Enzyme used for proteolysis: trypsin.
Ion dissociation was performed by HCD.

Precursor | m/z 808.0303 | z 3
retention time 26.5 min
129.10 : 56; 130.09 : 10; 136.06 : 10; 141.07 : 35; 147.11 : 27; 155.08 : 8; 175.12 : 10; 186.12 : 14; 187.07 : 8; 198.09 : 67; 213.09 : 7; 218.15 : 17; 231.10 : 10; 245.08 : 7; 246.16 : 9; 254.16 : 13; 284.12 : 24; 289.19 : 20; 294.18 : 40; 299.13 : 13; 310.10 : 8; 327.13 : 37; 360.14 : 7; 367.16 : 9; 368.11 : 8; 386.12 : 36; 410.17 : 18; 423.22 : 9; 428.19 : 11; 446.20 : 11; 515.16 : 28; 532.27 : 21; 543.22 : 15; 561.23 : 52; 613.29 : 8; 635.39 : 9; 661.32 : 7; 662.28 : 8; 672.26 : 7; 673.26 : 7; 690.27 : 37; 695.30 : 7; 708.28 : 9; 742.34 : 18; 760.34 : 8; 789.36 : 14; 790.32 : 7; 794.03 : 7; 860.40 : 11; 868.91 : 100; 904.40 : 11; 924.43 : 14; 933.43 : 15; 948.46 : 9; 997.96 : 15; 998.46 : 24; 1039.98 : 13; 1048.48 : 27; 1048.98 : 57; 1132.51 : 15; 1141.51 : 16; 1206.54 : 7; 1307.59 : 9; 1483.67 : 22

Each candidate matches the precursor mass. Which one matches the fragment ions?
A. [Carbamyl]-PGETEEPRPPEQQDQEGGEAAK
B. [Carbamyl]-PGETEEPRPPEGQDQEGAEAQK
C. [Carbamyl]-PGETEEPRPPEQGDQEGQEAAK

The answer is A. Matched ions (b and y): 16 for A, 12 for B and 14 for C.

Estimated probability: 99%
Fragment assignments: {"868.91": "y16^2+", "198.09": "b2", "1048.98": "y19^2+ 13C", "129.10": "y1-H2O", "327.13": "b3", "141.07": "b1", "147.11": "y1", "1048.48": "y19^2+", "998.46": "y18^2+ 13C", "1483.67": "y14", "532.27": "y6", "289.19": "y3", "410.17": "b4-H2O", "742.34": "y14^2+", "218.15": "y2", "1141.51": "y21^2+", "1132.51": "y21-H2O^2+", "997.96": "y18^2+", "933.43": "y17^2+", "924.43": "y17-H2O^2+", "254.16": "int PR", "299.13": "a3", "904.40": "y9", "860.40": "y16-NH3^2+", "231.10": "int ET", "130.09": "y1-NH3", "187.07": "int GE", "661.32": "y7", "695.30": "int PPEQQD", "360.14": "int ETE", "213.09": "int ET-H2O"}